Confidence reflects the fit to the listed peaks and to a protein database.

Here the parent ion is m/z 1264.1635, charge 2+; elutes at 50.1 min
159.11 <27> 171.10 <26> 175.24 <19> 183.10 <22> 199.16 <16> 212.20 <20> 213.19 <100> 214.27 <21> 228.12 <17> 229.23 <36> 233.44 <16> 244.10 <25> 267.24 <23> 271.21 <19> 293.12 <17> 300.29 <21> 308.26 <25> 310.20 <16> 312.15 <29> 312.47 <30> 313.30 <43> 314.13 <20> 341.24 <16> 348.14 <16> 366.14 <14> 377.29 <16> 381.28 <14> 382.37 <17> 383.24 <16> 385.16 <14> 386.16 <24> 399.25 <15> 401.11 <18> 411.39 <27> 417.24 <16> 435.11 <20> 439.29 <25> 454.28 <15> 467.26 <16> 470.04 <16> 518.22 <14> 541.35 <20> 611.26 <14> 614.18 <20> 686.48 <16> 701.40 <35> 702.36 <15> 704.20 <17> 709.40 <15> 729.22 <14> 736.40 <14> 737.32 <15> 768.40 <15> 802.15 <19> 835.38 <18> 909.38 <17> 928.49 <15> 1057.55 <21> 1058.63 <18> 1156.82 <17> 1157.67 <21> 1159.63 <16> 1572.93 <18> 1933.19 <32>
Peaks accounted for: [(159.11, "W immonium"), (175.24, "y_1"), (213.19, "b_2"), (312.47, "b_3"), (411.39, "b_4"), (614.18, "y_5"), (701.40, "y_6"), (702.36, "y_6+i"), (729.22, "y_13(2+)"), (928.49, "a_9"), (1057.55, "y_9"), (1156.82, "y_10")]
Call: VLVVVSPFDDSNVVQIDSPVWGR (good)
Formula: C115H179N29O35
Theoretical neutral mass: 2526.3118 Da
Bonds covered: 9 of 22
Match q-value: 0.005
Protein: Hexamerin 70b (Hex70b, Q6J4Q1)
Taxon: Apis mellifera
Cleavage: one end was not made by the enzyme
Order not shown by the fragments: V1-L2, V5-D10, S11-V13, Q15-D17, P19-G22

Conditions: Organism(s): Apis mellifera. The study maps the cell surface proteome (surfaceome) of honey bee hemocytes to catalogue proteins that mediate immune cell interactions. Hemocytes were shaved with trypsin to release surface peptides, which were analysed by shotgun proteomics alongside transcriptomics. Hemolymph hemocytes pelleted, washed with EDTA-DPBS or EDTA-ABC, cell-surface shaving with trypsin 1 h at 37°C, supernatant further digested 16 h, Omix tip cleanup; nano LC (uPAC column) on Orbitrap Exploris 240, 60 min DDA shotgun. The sample: material: hemocytes; extract: cell-surface tryptic shaving peptides. Digestion of the proteins employed trypsin. The peptide ions were fragmented by HCD; the mass spectrometer was Orbitrap Exploris 240. Low-resolution MS/MS; allow 0.5 m/z on fragment masses.